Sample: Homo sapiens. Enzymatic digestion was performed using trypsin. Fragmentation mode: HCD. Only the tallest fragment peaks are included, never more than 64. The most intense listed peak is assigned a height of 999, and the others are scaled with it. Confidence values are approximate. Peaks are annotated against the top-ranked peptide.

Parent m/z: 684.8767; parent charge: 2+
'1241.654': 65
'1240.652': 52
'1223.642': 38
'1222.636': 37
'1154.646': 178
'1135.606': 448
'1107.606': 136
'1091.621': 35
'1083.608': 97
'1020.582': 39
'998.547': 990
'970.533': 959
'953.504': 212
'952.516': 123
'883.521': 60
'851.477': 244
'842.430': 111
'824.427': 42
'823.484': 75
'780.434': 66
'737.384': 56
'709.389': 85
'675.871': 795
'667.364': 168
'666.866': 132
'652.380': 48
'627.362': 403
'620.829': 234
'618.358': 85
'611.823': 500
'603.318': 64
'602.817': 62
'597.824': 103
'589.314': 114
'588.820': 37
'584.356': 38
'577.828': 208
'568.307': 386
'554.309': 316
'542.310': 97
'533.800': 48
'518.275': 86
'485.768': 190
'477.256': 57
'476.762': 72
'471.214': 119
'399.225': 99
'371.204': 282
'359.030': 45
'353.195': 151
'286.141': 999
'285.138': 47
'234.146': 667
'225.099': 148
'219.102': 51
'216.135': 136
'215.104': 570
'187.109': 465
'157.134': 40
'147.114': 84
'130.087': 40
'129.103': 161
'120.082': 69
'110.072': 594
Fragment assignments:
ion	m/z
y1	147.114
y2	234.146
y3	371.204
y4	518.275
y5	589.314
y8	970.533
y8(2+)	485.768
y9	1083.608
y9(2+)	542.310
y10	1154.646
y10(2+)	577.828
y11(2+)	627.362
b2	215.104
b3	286.141
b4	399.225
b6	652.380
b7	780.434
b8	851.477
b9	998.547
b10	1135.606
b10(2+)	568.307
b11	1222.636
b11(2+)	611.823
y1-H2O	129.103
y1-NH3	130.087
y2-H2O	216.135
y3-H2O	353.195
y8-H2O	952.516
y8-NH3	953.504
y8-H2O(2+)	476.762
y8-NH3(2+)	477.256
y9-NH3(2+)	533.800
y11-H2O(2+)	618.358
b11-H2O(2+)	602.817
a2	187.109
a8	823.484
a10	1107.606
parent-H2O(2+)	675.871
int HS	225.099
int FH	285.138
int PRQAFH	737.384
imm. H	110.072
imm. F	120.082
b11-H2O(2+) M+1	603.318
b11 M+1	1223.642
Likeliest peptide: DVALPRQAFHSK
Chance of being right: 99%
PTMs: none | Formula: C61H97N19O17 | Calculated monoisotopic mass: 1367.7310 Da | Matched intensity: 87% | Bonds covered: 10 of 11 | Protein's organism: Homo sapiens | Observed mass: 1367.739 Da | Order not shown by the fragments: P5-R6